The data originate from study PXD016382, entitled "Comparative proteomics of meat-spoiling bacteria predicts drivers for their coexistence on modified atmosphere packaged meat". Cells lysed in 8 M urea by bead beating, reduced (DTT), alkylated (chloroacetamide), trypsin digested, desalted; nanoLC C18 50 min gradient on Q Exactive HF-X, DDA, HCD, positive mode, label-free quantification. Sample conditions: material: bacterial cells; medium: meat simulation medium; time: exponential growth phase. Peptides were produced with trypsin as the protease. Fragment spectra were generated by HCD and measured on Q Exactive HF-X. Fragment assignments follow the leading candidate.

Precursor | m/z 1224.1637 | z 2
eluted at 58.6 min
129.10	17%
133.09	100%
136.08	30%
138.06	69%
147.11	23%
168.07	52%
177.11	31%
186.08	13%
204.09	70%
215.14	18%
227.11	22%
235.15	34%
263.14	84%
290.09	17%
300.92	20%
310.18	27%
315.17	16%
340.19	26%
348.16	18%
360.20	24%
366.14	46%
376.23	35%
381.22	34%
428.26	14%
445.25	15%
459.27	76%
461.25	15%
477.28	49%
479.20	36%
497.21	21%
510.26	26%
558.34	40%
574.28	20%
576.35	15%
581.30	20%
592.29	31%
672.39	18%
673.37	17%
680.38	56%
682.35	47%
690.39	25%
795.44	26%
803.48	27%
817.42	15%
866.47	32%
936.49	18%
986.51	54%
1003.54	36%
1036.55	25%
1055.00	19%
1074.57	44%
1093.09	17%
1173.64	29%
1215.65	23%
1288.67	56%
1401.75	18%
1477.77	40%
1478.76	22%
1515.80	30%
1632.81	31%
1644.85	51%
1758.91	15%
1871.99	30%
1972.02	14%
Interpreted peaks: 263.14 [b2], 459.27 [b4-18], 1288.67 [y12], 986.51 [y9-17], 1644.85 [y15], 477.28 [b4], 682.35 [y6], 1074.57 [y10], 558.34 [b5-18], 1003.54 [y9], 376.23 [b3], 235.15 [a2], 381.22 [y3], 866.47 [y8], 1515.80 [y14], 136.08 [imm. Y], 1871.99 [y17], 1173.64 [y11], 803.48 [b7], 310.18 [y2], 510.26 [y4], 795.44 [y7], 690.39 [b6], 1036.55 [y19^2], 1215.65 [precursor-17^2], 147.11 [y1], 581.30 [y5], 936.49 [y17^2], 1401.75 [y13], 672.39 [b6-18], 215.14 [internal LT], 129.10 [y1-18], 1093.09 [y20^2], 315.17 [internal TVN], 576.35 [b5], 428.26 [internal LTVN]
Best match: VYLTVNIENIDVAHAITAEAYK
Confidence: 0.99
Modified residues: none; Calculated monoisotopic mass: 2446.2744 Da; Precursor mass error: +15.7 ppm; Backbone bonds with an ion: 20 of 21; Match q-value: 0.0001; Order not shown by the fragments: V1-Y2